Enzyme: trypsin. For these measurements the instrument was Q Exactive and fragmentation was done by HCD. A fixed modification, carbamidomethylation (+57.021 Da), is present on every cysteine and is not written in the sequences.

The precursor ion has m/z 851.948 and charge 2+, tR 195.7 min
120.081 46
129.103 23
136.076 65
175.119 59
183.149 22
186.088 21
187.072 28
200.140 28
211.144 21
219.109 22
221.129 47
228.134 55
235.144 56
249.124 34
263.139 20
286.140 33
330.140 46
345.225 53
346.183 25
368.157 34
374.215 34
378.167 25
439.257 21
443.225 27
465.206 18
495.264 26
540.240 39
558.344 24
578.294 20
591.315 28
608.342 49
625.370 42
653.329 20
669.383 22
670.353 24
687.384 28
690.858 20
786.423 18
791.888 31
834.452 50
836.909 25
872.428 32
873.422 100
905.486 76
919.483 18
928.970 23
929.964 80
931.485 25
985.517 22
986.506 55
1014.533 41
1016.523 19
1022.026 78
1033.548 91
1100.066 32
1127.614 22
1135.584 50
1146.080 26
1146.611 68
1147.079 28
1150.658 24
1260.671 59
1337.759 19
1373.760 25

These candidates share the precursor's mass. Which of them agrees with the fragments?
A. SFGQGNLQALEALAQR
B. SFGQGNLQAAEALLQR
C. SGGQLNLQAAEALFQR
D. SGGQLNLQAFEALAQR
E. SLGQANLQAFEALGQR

D.

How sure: 99%
Identified fragments: imm(F) = 120.081, y1 = 175.119, b4 = 330.140, y3 = 374.215, b5 = 443.225, b6-NH3 = 540.240, y5 = 558.344, b7-NH3 = 653.329, b7 = 670.353, y6 = 687.384, y7 = 834.452, y8 = 905.486, b10 = 1016.523, y9 = 1033.548, y10 = 1146.611, y11 = 1260.671, y12 = 1373.760